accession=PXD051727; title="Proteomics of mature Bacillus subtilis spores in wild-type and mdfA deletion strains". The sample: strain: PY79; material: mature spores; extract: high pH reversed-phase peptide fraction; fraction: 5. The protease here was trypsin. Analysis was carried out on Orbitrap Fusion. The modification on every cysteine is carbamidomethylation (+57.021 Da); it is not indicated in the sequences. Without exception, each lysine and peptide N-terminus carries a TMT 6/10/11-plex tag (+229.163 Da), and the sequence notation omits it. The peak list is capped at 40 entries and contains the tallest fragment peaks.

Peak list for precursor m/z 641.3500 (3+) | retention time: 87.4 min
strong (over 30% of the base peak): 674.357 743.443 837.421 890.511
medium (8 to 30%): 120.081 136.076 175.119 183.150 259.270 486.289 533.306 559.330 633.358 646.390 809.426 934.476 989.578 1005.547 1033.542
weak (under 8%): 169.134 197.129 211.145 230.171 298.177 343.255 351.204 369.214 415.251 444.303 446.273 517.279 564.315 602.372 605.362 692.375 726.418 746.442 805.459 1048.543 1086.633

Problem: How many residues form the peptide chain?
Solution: A total of 14 residues.

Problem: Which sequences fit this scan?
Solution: NAAFIQDQLQFLER
Certainty: 0.99

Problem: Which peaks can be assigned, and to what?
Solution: {"y1": 175.119, "y4": 564.315, "y5": 692.375, "y6": 805.459, "y8": 1048.543, "b2": 415.251, "b3": 486.289, "b4": 633.358, "b5": 746.442, "y5-18": 674.357, "a4": 605.362, "QLQF internal": 517.279, "imm F": 120.081, "intact tag": 230.171}

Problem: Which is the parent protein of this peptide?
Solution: Putative cysteine ligase BshC (bshC, P55342), residues 458 to 471.

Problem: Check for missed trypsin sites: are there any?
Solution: Zero missed sites.